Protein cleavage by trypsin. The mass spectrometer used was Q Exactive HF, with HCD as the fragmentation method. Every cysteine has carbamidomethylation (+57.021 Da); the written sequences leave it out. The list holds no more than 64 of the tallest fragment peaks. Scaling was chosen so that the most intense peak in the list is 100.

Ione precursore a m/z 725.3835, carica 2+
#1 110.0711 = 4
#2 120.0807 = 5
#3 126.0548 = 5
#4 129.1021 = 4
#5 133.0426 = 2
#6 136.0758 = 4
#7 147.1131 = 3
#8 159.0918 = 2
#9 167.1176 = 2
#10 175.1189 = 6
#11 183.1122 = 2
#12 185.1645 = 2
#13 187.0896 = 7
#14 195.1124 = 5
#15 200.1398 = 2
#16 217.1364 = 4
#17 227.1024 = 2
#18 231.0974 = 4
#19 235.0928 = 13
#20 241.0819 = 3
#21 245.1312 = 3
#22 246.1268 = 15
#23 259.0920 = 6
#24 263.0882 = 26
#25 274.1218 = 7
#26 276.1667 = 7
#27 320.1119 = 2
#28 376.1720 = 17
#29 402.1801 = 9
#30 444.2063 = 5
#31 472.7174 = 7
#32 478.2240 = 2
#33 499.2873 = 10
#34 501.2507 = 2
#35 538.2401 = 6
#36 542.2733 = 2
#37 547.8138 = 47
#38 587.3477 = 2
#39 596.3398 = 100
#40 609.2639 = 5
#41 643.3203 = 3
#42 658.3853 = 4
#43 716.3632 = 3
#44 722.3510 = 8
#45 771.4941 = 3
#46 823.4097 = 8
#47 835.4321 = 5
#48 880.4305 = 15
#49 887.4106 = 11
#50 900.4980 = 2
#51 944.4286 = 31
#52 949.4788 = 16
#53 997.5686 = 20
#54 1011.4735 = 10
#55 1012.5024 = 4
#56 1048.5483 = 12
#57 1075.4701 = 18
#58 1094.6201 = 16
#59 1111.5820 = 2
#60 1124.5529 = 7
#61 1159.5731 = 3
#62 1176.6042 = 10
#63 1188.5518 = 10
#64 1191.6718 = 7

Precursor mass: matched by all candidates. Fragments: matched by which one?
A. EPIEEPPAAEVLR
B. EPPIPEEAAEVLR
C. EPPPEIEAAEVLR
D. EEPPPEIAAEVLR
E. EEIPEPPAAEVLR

(D)
Matches (b and y ions) = 4 for A, 4 for B, 5 for C, 10 for D and 6 for E.

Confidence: firm
Fragment ions: 175.12 y(1), 231.10 a(2), 241.08 b(2)-18, 259.09 b(2), 499.29 y(9)^2, 547.81 y(10)^2, 587.35 y(5), 596.34 y(11)^2, 658.39 y(6), 997.57 y(9), 1094.62 y(10), 1191.67 y(11)
Looks chimeric with: CLQVNLLMSDTR, charge 2, m/z 725.36; its peaks: 274.12 b(2), 276.17 y(2), 402.18 b(3), 478.22 y(4), 501.25 b(4), 609.26 y(5), 722.35 y(6), 835.43 y(7), 949.48 y(8), 1048.55 y(9), 1176.60 y(10)